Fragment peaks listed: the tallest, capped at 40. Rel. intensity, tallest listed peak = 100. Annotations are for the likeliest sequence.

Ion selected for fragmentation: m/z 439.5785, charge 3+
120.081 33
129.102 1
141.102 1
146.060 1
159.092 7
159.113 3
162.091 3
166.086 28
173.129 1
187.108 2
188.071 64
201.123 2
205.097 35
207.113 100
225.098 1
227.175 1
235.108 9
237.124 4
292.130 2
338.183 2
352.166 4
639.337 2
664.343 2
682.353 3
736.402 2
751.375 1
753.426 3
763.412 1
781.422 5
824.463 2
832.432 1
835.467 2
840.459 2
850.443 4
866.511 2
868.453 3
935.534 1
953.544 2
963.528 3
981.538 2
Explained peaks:
m/z 166.09: y1
m/z 237.12: y2
m/z 201.12: b2
m/z 338.18: b3
m/z 682.35: b6
m/z 781.42: b7
m/z 981.54: b9
m/z 664.34: b6-H2O
m/z 763.41: b7-H2O
m/z 963.53: b9-H2O
m/z 173.13: a2
m/z 753.43: a7
m/z 953.54: a9
m/z 120.08: immonium F
Sequence: ISHTKDVLSVAF [98%]
Mods: none
Calculated monoisotopic mass: 1315.7136 Da
Error: +0.1 ppm
Intensity explained: 26%
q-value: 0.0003
Protein match: Small ribosomal subunit protein RACK1 (rack-1, Q21215)
Species: Caenorhabditis elegans
Stretches of unproven order: I1-S2, T4-D6, L8-S9

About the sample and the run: The specimen is from Caenorhabditis elegans. Sample conditions: strain: syp-4::ha(ie29); gfp::cosa-1(meIs8); genotype: HA-tagged SYP-4, GFP-tagged COSA-1; material: meiotic nuclei from germline; time: young adult (48 hours after L1); medium: peptone-enriched nematode growth medium with E. coli OP50; treatment: bait: anti-HA antibody (SYP-4::HA); extract: anti-HA immunoprecipitation, in-gel digestion. The protease here was chymotrypsin.